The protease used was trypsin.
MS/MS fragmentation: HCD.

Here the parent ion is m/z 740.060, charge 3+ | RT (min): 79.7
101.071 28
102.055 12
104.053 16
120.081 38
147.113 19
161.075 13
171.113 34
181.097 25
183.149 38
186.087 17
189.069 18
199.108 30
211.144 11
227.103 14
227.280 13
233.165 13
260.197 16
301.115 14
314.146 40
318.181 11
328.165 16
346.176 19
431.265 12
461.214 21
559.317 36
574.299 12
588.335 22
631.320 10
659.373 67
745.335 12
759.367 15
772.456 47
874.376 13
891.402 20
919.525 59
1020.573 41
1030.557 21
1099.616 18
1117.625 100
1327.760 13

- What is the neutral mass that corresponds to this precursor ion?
  Result 2217.158 Da; calc: (m/z − 1.00728) × 3.

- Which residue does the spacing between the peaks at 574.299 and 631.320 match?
  The match is glycine (G): gap 57.021, residue mass 57.021.

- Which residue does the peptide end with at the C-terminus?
  That is lysine (K).

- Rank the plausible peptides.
  ANQFLGMEPLPTFIANDVIK (prob. 0.99)

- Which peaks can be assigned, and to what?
  y10: 1117.625
y6: 659.373
y8: 919.525
y7: 772.456
y9: 1020.573
b3: 314.146
imm. F: 120.081
internal PL-CO: 183.149
y10++: 559.317
internal LG: 171.113
internal PT: 199.108
imm. Q: 101.071
internal PT-H2O: 181.097
y5: 588.335
b4: 461.214
b8: 891.402
y1: 147.113
internal PTF: 346.176
y10-H2O: 1099.616
internal GM: 189.069
b2: 186.087
y2: 260.197
internal PTF-H2O: 328.165
imm. M: 104.053
internal AND: 301.115
internal EP: 227.103
y12: 1327.760
internal GM-CO: 161.075
b8-NH3: 874.376
b7-NH3: 745.335
imm. E: 102.055
b5: 574.299
internal PL: 211.144
internal FLG: 318.181
b6: 631.320

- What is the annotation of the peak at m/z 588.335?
  The peak at m/z 588.335 is the ion y5, which here means the last 5 residues (NDVIK), charge 1+.